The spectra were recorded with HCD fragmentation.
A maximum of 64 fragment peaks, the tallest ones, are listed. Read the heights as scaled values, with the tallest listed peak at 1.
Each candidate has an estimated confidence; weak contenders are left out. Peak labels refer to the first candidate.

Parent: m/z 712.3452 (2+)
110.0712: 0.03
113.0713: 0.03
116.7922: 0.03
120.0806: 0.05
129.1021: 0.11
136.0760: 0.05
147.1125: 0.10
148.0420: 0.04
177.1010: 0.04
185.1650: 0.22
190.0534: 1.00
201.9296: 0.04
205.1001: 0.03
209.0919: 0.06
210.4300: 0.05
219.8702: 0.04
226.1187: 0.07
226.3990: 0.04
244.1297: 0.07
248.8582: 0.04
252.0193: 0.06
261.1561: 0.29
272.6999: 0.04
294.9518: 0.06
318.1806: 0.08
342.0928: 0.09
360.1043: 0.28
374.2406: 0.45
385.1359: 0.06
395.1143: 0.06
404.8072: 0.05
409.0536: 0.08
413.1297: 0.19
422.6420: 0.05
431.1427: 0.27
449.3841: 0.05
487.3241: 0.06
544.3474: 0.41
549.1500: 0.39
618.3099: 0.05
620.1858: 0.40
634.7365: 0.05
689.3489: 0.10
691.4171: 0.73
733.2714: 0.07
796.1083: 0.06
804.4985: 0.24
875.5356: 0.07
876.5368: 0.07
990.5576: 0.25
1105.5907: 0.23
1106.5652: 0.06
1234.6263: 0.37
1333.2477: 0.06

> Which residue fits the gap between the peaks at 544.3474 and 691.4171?
Subtraction gives 147.0697, which matches the residue mass of phenylalanine (F) (147.0684).

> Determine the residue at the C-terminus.
Lysine, written K.

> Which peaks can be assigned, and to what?
147.1125 y1 +K, 261.1561 y2 +N, 374.2406 y3 +L, 487.3241 y4 +I, 544.3474 y5 +G, 691.4171 y6 +F, 804.4985 y7 +I, 875.5356 y8 +A, 990.5576 y9 +D, 1105.5907 y10 +D, 1234.6263 y11 +E, 190.0534 b1 +[Acetyl]-M[Oxidation], 549.1500 b4 +EDD, 620.1858 b5 +A, 733.2714 b6 +I, 129.1021 y1-H2O, 244.1297 y2-NH3, 318.1806 internal IFG, 342.0928 internal EDD-H2O, 360.1043 internal EDD, 431.1427 internal EDDA, 120.0806 imm F, 876.5368 y8 13C

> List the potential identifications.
{"[Acetyl]-M[Oxidation]EDDAIFGILNK": "almost certain, 99%"}

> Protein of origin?
Protein phosphatase Slingshot homolog 1 (SSH1, Q8WYL5), residues 630 to 641.

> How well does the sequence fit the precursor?
The expected m/z is 712.3423, making the error +4.0 ppm.